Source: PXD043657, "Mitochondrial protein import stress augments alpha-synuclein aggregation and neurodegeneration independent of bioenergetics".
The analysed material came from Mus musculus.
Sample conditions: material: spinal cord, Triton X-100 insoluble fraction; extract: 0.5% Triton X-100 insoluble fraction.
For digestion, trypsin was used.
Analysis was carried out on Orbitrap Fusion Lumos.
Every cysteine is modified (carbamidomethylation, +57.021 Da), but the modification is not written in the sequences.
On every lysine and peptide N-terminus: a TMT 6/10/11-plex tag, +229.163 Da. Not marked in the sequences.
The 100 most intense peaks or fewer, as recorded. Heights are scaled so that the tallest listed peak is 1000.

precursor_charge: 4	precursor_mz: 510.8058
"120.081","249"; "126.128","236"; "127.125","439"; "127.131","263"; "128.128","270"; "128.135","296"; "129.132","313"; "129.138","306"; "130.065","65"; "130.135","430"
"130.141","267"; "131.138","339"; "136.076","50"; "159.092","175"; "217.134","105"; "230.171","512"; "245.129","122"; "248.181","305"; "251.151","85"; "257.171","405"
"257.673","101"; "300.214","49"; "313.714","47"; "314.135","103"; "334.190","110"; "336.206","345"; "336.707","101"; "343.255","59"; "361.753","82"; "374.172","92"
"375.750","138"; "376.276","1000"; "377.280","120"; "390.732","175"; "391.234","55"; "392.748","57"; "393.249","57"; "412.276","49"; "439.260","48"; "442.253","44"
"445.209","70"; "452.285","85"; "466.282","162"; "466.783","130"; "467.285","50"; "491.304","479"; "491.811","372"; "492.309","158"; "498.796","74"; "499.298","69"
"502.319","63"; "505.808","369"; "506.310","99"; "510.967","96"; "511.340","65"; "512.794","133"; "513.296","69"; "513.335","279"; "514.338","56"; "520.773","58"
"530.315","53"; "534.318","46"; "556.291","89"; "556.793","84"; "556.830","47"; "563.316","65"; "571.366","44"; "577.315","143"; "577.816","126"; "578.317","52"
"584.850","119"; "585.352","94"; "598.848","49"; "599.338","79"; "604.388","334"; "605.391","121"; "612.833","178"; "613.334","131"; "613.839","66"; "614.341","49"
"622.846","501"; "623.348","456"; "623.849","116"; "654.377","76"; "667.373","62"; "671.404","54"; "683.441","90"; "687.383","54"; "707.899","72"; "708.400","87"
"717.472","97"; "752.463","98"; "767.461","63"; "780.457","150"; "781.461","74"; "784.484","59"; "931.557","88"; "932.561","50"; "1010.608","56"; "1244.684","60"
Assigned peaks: y1 = 376.276, intact tag = 230.171, b9++ = 622.846, b9++ 13C = 623.348, reporter ion = 127.125, reporter ion = 130.135, y2++ = 257.171, b7-H2O++ = 505.808, b4++ = 336.206, reporter ion = 131.138, reporter ion = 129.132, reporter ion = 129.138, reporter ion = 128.135, y2 = 513.335, reporter ion = 128.128, reporter ion = 130.141, reporter ion = 127.131, immonium F = 120.081, reporter ion = 126.128, b6++ = 466.282, b6++ 13C = 466.783, int. FP = 245.129, y1 13C = 377.280, b9++ 13C2 = 623.849, int. FP-CO = 217.134, int. PTD = 314.135, b4++ 13C = 336.707, y2++ 13C = 257.673, b7-H2O++ 13C = 506.310, y4 = 683.441, b6 = 931.557, b11++ 13C = 708.400, int. LH = 251.151, b4-NH3 = 654.377, b11++ = 707.899, b5-NH3 = 767.461, b9 = 1244.684, b5 = 784.484, b5++ 13C = 393.249, b5++ = 392.748, b7-H2O = 1010.608, y2 13C = 514.338, b4 = 671.404, b6 13C = 932.561, b6++ 13C2 = 467.285, y3++ = 313.714
Possible sequences:
1. ARVDLFPTDIGLHK	0.99
Chemical formula: C88[13C]8H156N22[15N]2O24
Theoretical neutral mass: 2039.1933 Da
Error: +0.4 ppm
Matched intensity: 62%
From protein: Protein-glutamine gamma-glutamyltransferase 2 (Tgm2, P21981)
Organism: Mus musculus
Precursor neutral mass: 2039.194 Da
Order not shown by the fragments: A1-D4, P7-D9